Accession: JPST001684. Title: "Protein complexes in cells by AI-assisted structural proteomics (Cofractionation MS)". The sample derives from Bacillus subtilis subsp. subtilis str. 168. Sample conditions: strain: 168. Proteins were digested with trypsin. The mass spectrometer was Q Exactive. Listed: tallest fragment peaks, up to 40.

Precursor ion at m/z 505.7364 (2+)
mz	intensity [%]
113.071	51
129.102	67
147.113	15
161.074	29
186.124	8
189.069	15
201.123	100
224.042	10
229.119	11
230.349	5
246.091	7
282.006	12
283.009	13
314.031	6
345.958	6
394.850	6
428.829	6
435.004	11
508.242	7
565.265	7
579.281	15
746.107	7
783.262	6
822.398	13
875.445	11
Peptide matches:
#1 GMGSVAAM[Oxidation]E[Methyl]K - 0.85
#2 another sequence or form - 0.15
Modified residues: oxidation on M8 and methylation on E9
Chemical formula: C40H71N11O15S2
Backbone bonds with an ion: 5 of 9
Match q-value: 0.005
Protein: Inosine-5'-monophosphate dehydrogenase (guaB, P21879)
Species: Bacillus subtilis
Measured neutral mass: 1009.458 Da
Order taken from the database: G1-M2, S4-V5, A7-E9
Assigned peaks:
y1-H2O+	129.10
y1+	147.11
a2+	161.07
b2+	189.07
b3+	246.09
y4+	508.24
y5+	579.28
y8+	822.40